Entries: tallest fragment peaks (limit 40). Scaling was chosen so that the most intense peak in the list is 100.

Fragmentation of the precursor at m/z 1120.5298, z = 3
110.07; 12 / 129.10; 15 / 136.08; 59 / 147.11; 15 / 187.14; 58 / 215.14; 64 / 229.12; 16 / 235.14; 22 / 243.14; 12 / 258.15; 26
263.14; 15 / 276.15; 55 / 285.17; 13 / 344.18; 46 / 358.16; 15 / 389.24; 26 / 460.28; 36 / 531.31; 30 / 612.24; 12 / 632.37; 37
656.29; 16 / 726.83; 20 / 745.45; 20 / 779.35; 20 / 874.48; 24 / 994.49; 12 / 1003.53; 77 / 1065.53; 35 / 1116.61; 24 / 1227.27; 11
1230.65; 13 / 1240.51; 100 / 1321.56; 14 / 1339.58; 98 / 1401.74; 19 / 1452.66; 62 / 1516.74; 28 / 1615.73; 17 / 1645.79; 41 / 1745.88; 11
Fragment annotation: 129.10 (y1-H2O) | 136.08 (Imm-Y) | 147.11 (y1) | 187.14 (int LT-CO) | 215.14 (int LT) | 229.12 (int EV) | 235.14 (int YV-CO) | 243.14 (int IE) | 258.15 (y2-H2O) | 263.14 (int YV) | 276.15 (y2) | 285.17 (b2) | 344.18 (int ELT) | 389.24 (y3) | 460.28 (y4) | 531.31 (y5) | 612.24 (b9-NH3 2+) | 632.37 (y6) | 726.83 (b11 2+) | 745.45 (y7) | 779.35 (b6) | 874.48 (y8) | 1003.53 (y9) | 1116.61 (y10) | 1230.65 (y11) | 1240.51 (b9) | 1321.56 (b10-H2O) | 1339.58 (b10) | 1401.74 (y13) | 1452.66 (b11) | 1516.74 (y14) | 1615.73 (b12) | 1645.79 (y15)
Call: QRFEAM[Oxidation]NW[Dioxidation]EVLYVEDGNNIEELTAAIEK
Conf.: 85%
Elemental formula: C146H223N37O52S | Theoretical neutral mass: 3358.5664 Da | Error: +0.4 ppm | Taxon: Bacillus subtilis | Observed mass: 3358.568 Da

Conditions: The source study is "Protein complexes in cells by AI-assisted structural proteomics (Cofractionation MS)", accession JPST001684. The sample analysed here came from Bacillus subtilis subsp. subtilis str. 168. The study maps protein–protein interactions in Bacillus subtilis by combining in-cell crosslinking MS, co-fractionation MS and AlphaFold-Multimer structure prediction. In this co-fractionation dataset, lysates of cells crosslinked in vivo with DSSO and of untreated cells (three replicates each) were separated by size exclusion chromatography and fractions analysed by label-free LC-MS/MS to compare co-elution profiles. Cleaved with trypsin. Measured on Q Exactive.